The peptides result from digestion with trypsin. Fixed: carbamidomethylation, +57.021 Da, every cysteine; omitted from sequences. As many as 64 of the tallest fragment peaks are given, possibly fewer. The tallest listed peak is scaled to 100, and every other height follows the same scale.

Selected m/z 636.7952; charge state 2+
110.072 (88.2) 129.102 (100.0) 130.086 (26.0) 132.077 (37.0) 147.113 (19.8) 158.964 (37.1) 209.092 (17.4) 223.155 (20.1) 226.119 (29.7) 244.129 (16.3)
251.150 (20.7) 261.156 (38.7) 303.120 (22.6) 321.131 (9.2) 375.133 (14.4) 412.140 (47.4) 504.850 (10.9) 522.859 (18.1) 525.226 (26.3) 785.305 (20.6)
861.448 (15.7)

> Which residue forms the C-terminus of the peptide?
The residue is lysine (K).

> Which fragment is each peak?
110.07: imm H | 129.10: y1-H2O+ | 130.09: y1-NH3+ | 147.11: y1+ | 223.16: int HL-CO | 244.13: y2-NH3+ | 251.15: int HL | 261.16: y2+ | 375.13: int MEN | 412.14: b3+ | 525.23: b4+ | 785.31: b6+ | 861.45: y7+

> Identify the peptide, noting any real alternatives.
NCHLMENINK
Conf.: 99%

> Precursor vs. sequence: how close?
m/z (calc) = 636.7948; error = +0.6 ppm.

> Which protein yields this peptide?
isopentenyl-diphosphate Delta-isomerase (LOC134484812, A0ABK0LDG6), residues 38 to 47 (other genes whose proteins hold it: 4).

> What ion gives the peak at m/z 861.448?
The peak at m/z 861.448 is y7+: the last 7 residues (LMENINK), charge 1+.

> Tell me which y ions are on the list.
y1, y2 and y7.